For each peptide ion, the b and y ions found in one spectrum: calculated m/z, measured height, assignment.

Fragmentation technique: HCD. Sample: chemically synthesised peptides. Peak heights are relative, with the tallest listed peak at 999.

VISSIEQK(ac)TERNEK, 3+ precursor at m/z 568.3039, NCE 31
147.113 30 y(1)
213.160 130 b(2)
276.155 10 y(2)
300.192 10 b(3)
390.198 20 y(3)
537.781 40 y(8)(2+)
546.299 40 y(4)
602.302 90 y(9)(2+)
658.844 80 y(10)(2+)
675.342 20 y(5)
702.360 110 y(11)(2+)
745.876 999 y(12)(2+)
776.390 60 y(6)
802.418 120 y(13)(2+)
946.495 70 y(7)
1074.554 60 y(8)
1203.596 50 y(9)

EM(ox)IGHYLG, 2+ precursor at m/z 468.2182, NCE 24
189.123 284 y(2)
277.085 272 b(2)
330.179 125 y(6)(2+)
352.187 102 y(3)
374.160 318 b(6)(2+)
403.697 114 y(7)(2+)
430.702 284 b(7)(2+)
489.246 91 y(4)
546.267 999 y(5)
584.250 91 b(5)
659.351 715 y(6)
747.313 227 b(6)
806.387 23 y(7)

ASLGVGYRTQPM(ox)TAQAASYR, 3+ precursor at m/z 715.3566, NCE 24
159.076 55 b(2)
175.119 55 y(1)
329.182 166 b(4)
428.250 111 b(5)
496.251 55 y(4)
556.264 333 y(10)(2+)
567.289 111 y(5)
689.843 28 b(13)(2+)
695.347 194 y(6)
748.867 55 y(13)(2+)
766.384 55 y(7)
830.399 111 y(14)(2+)
858.910 999 y(15)(2+)
860.428 83 b(17)(2+)
867.432 83 y(8)
908.444 250 y(16)(2+)
936.955 749 y(17)(2+)
993.497 83 y(18)(2+)
1033.542 166 b(10)
1111.520 83 y(10)

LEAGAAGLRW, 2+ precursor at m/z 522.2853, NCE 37
205.097 20 y(1)
243.134 420 b(2)
314.171 30 b(3)
361.198 40 y(2)
474.282 20 y(3)
531.304 200 y(4)
602.341 300 y(5)
673.378 110 y(6)
730.399 420 y(7)
801.437 999 y(8)
930.479 220 y(9)

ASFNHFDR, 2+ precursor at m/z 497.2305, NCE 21
418.196 999 y(6)(2+)
461.712 666 y(7)(2+)
574.273 333 y(4)
688.316 333 y(5)

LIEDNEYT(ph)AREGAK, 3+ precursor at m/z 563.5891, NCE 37
147.113 909 y(1)
218.150 230 y(2)
227.175 639 b(2)
275.171 420 y(3)
316.180 170 y(6)(2+)
404.214 260 y(4)
471.245 110 b(4)
560.315 559 y(5)
631.352 999 y(6)
812.366 140 y(7)
975.430 110 y(8)

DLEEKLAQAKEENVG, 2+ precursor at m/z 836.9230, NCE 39
175.108 60 y(2)
229.118 999 b(2)
289.151 20 y(3)
358.161 430 b(3)
464.243 50 b(8)(2+)
487.203 210 b(4)
615.298 70 b(5)
628.330 60 b(11)(2+)
675.331 80 y(6)
692.851 20 b(12)(2+)
728.383 260 b(6)
746.368 60 y(7)
799.420 130 b(7)
927.478 70 b(8)
945.464 40 y(9)
998.515 80 b(9)
1058.548 20 y(10)
1255.653 20 b(11)

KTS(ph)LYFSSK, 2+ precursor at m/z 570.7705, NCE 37
147.113 625 y(1)
230.150 187 b(2)
234.145 811 y(2)
321.177 999 y(3)
397.148 21 b(3)
468.245 770 y(4)
510.232 21 b(4)
631.309 520 y(5)
673.296 104 b(5)
744.393 416 y(6)
911.391 21 y(7)

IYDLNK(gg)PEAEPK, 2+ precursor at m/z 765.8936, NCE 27
147.113 30 y(1)
244.166 519 y(2)
277.155 170 b(2)
373.208 70 y(3)
392.182 519 b(3)
444.245 90 y(4)
505.266 50 b(4)
513.764 70 y(8)(2+)
570.306 120 y(9)(2+)
573.288 20 y(5)
619.309 90 b(5)
627.820 210 y(10)(2+)
670.341 999 y(6)
709.352 270 y(11)(2+)
861.446 260 b(6)
912.479 270 y(7)
1026.521 400 y(8)
1087.542 10 b(8)
1139.605 140 y(9)
1158.579 40 b(9)
1254.632 360 y(10)
1287.622 120 b(10)
1417.696 30 y(11)